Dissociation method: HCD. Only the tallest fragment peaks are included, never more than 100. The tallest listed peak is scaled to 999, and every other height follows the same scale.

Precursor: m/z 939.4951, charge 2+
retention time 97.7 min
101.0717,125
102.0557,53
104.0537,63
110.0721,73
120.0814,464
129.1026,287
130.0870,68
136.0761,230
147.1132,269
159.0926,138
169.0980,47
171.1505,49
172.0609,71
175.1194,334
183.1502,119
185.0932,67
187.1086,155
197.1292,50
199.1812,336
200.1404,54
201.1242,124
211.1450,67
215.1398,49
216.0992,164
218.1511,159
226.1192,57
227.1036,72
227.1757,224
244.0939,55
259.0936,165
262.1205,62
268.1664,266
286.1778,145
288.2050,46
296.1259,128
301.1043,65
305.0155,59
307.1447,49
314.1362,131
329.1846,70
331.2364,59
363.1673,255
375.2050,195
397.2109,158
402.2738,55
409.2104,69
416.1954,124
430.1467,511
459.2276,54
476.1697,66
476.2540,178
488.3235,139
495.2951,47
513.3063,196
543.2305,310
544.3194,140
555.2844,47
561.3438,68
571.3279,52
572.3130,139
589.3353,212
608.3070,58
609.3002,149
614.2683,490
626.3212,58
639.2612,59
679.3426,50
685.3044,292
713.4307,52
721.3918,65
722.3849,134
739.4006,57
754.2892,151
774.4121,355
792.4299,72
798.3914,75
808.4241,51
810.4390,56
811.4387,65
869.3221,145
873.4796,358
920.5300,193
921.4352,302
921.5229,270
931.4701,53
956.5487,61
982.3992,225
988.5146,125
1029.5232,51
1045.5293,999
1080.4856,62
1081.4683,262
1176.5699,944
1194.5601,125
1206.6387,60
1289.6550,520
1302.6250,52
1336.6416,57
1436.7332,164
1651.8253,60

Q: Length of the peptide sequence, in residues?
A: 17 amino acid residues.

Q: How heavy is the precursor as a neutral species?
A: The m/z less the proton mass (1.00728), all multiplied by 2, is 1876.976 Da.

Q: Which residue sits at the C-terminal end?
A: Arginine, symbol R.

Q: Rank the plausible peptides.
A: ILTNFLMGDVGNDSLLR
Match confidence: almost certain, 99%

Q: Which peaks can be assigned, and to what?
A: {"immonium M": 104.0537, "immonium F": 120.0814, "y1": 175.1194, "a2": 199.1812, "b2": 227.1757, "y2": 288.2050, "internal-LTN": 329.1846, "internal-TNF": 363.1673, "internal-NFL": 375.2050, "internal-LTNF": 476.2540, "y4": 488.3235, "a5": 561.3438, "b5-H2O": 571.3279, "b5-NH3": 572.3130, "b5": 589.3353, "y7": 774.4121, "y8": 873.4796, "y9": 988.5146, "y10": 1045.5293, "y11": 1176.5699, "y12": 1289.6550, "y13": 1436.7332, "y15": 1651.8253}